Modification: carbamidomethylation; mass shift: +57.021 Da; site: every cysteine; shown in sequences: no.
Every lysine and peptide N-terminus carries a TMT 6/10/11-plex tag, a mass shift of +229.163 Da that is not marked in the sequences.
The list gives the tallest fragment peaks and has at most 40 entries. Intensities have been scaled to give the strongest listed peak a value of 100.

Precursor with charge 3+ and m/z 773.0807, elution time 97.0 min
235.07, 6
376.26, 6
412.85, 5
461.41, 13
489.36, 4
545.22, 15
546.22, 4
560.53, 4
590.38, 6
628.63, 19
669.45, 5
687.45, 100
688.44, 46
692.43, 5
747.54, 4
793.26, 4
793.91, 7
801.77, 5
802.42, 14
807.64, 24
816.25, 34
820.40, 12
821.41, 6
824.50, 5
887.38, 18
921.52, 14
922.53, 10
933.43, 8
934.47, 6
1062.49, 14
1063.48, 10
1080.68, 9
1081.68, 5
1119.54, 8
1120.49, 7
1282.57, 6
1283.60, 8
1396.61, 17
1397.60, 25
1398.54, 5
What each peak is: y1 (376.26), y5++ (412.85), y6++ (461.41), y2 (489.36), b3 (545.22), b3 isotope (546.22), b8++ (560.53), y3 (590.38), y9++ (628.63), y4-H2O (669.45), y4 (687.45), y4 isotope (688.44), b4 (692.43), b11++ (747.54), b5-H2O (802.42), b12++ (816.25), b5 (820.40), b5 isotope (821.41), y5 (824.50), y13++ (887.38), y6 (921.52), y6 isotope (922.53), b6 (933.43), b7 (1062.49), b7 isotope (1063.48), b8 (1119.54), b8 isotope (1120.49), b9 (1282.57), b10 (1396.61)
Putative peptide: AEDFQIEGYNPHPTIK
Posterior probability: 99%
Close rivals: none in contention
Explained intensity: 80% | Backbone bonds with an ion: 13 of 15 | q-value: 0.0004 | Species: Homo sapiens | Precursor neutral mass: 2316.220 Da

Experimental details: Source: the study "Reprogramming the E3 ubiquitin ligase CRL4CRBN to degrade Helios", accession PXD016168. The biological material was derived from Homo sapiens. Conditions of this sample: run type: fraction series; strain: Jurkat; material: cells; health: T-cell acute lymphoblastic leukemia cell line; time: 4 hours; tmt channels: vehicle (DMSO) x3, ALV1 1 µM, ALV2 1 µM; fraction: 2. Protease used: trypsin. Measured on Orbitrap Fusion Lumos (CID). The fragment scans are low resolution (about ±0.5 m/z).